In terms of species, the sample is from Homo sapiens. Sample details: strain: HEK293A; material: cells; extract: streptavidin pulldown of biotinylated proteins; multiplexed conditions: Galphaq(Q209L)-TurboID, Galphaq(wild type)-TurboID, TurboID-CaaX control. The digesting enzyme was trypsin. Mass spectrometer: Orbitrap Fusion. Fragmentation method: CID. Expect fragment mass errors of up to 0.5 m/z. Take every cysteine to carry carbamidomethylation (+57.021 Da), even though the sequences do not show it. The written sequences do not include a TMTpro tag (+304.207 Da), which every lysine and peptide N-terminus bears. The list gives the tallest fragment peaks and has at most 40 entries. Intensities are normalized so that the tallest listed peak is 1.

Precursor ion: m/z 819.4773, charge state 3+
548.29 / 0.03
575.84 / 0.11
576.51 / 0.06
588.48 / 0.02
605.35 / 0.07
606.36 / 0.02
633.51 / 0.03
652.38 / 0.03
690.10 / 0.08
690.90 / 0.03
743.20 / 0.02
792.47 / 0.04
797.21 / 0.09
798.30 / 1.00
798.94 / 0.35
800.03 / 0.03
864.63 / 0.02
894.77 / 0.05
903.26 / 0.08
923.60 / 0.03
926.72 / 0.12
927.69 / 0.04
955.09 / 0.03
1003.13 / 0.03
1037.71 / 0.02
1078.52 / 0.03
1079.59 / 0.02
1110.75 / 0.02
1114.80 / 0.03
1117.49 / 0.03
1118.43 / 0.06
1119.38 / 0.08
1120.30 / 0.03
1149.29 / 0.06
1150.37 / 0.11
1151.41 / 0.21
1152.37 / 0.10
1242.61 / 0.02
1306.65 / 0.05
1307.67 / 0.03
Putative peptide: M[Oxidation]SLPDVDLDLKGPK (almost certain, 99%)
Mods: oxidation on M1
Chemical formula: C91[13C]21H189N19[15N]6O32S
Calculated mass: 2455.4178 Da
Precursor error: -3.1 ppm
Matched intensity: 26%
Backbone bonds with an ion: 9 of 13
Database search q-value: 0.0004
Protein: Neuroblast differentiation-associated protein AHNAK (AHNAK, Q09666)
Protein's organism: Homo sapiens
Observed mass: 2455.410 Da
Fragment ions: y2 548.29, y5++ 575.84, y3 605.35, y3 iso1 606.36, y6++ 633.51, b3 652.38, y7++ 690.10, y9++ 797.21, y11++ 903.26, b11++ 926.72, b12++ 955.09, y13++ 1003.13, y4 1037.71, b7 1078.52, b7 iso1 1079.59, b9 1306.65, b9 iso1 1307.67